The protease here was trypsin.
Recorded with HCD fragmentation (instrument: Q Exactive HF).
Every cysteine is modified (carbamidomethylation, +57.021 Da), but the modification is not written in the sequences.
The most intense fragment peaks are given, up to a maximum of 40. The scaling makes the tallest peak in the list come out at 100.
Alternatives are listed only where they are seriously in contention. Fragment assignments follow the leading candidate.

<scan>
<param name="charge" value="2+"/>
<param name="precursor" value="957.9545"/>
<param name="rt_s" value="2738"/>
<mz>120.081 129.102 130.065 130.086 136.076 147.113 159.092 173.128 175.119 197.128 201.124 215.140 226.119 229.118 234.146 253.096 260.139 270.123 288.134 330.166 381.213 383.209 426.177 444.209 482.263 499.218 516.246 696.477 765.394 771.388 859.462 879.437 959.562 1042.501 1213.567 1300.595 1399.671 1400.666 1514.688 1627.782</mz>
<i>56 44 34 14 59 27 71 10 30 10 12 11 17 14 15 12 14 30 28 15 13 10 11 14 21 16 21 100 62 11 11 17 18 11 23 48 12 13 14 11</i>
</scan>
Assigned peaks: immonium F = 120.081 | y1-H2O = 129.102 | y1-NH3 = 130.086 | immonium Y = 136.076 | y1 = 147.113 | immonium W = 159.092 | internal-TL-H2O = 197.128 | internal-LD-CO = 201.124 | internal-TL = 215.140 | internal-LD = 229.118 | y2 = 234.146 | a2 = 260.139 | b2-H2O = 270.123 | b2 = 288.134 | internal-TLD = 330.166 | y3 = 381.213 | b3-H2O = 383.209 | y4 = 482.263 | b4 = 516.246 | y6 = 765.394 | y7 = 879.437 | y8 = 1042.501 | y10 = 1213.567 | y11 = 1300.595 | y12 = 1399.671 | y12 M+1 = 1400.666 | y13 = 1514.688 | y14 = 1627.782
Peptide call: WTLDVSGNYNPWTFSK
Conf.: 0.99
Also possible: none
Mods: none | Calculated monoisotopic mass: 1913.8948 Da | Cleavages seen: 12 of 15 | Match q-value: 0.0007 | Observed mass: 1913.894 Da